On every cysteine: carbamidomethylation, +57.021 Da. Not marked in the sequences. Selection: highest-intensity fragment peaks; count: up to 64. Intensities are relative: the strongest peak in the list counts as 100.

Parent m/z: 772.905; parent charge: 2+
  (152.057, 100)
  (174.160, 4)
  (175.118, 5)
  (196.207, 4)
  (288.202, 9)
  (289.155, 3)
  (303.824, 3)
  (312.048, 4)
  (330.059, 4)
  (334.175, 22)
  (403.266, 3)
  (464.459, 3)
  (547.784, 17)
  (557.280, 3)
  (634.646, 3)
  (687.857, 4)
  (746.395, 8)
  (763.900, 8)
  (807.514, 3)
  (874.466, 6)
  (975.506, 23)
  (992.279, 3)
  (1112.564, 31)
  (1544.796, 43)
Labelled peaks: 1544.796 precursor | 1112.564 y9 | 975.506 y8 | 334.175 b3 | 547.784 y9-H2O^2 | 288.202 y2 | 746.395 y6 | 763.900 precursor-H2O^2 | 874.466 y7 | 175.118 y1 | 687.857 y11^2
Matches:
* GLYVHTQSLEELR, probability 99%
Modifications: none
Intensity explained: 56%
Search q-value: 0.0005
Source protein: Piwi domain-containing protein (csr-1, H2KZD5)
Protein positions: 343-355
Protein's organism: Caenorhabditis elegans
Measured neutral mass: 1543.795 Da
Residues the ladder does not order: G1-L2, S8-E11

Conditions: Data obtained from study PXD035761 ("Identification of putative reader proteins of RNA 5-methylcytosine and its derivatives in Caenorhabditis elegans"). The specimen is from Caenorhabditis elegans. Sample conditions: material: whole worm lysate, RNA bait pulldown; time: gravid adult; medium: NGM plates with E. coli HB101. For digestion, trypsin was used. MS instrument: Q Exactive. Multiply charged fragments may be listed at their singly charged m/z, since the data were charge-deconvoluted.